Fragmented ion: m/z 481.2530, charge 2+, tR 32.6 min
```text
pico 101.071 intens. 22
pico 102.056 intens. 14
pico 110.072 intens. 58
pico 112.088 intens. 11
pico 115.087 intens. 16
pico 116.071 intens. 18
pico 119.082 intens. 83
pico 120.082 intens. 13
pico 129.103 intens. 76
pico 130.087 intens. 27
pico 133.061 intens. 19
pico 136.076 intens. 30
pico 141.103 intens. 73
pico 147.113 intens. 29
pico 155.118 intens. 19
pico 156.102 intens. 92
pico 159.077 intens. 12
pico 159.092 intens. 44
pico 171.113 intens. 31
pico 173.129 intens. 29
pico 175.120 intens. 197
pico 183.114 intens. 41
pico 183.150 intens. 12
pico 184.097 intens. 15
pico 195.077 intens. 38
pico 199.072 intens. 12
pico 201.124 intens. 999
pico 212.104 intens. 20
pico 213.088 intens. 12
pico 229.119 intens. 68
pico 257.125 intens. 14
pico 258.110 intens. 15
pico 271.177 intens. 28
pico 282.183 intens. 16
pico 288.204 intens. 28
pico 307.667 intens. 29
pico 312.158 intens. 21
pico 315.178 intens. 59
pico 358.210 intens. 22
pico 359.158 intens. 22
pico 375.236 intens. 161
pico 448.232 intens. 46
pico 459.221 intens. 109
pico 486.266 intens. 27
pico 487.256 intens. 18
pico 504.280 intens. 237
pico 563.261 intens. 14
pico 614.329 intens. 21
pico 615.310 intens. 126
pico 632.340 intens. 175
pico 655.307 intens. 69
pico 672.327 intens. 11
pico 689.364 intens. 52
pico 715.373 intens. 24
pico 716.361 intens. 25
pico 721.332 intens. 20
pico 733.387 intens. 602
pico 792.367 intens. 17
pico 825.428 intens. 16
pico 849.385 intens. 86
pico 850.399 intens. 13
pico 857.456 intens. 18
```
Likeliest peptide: DITQESLR
Estimated confidence: firm
Chemical formula: C39H68N12O16 | Calculated mass: 960.4876 Da | Bonds covered: 6 of 7 | Observed mass: 960.491 Da
Interpreted peaks:
| m/z | ion |
|---|---|
| 201.124 | a2 |
| 733.387 | y6 |
| 504.280 | y4 |
| 175.120 | y1 |
| 632.340 | y5 |
| 375.236 | y3 |
| 615.310 | y5-NH3 |
| 229.119 | b2 |
| 307.667 | y5-H2O^2 |
| 288.204 | y2 |
| 271.177 | y2-NH3 |
| 486.266 | y4-H2O |
| 716.361 | y6-NH3 |
| 715.373 | y6-H2O |
| 359.158 | int(TQE) |
| 358.210 | y3-NH3 |
| 101.071 | imm Q |
| 312.158 | b3-H2O |
| 614.329 | y5-H2O |
| 487.256 | y4-NH3 |
| 258.110 | int(QE) |
| 102.056 | imm E |
| 112.088 | imm R-NH3 |
Further peaks fit a co-eluting peptide: IGASADWSR (2+, m/z 481.74): b2 171.113, y3 448.232, y4 563.261, y6 721.332, y7 792.367, y8 849.385

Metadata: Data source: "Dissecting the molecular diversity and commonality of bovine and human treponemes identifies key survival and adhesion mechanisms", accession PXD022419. The sample: material: cell pellet. Proteolysis: trypsin. The mass spectrometer used for acquisition was Q Exactive.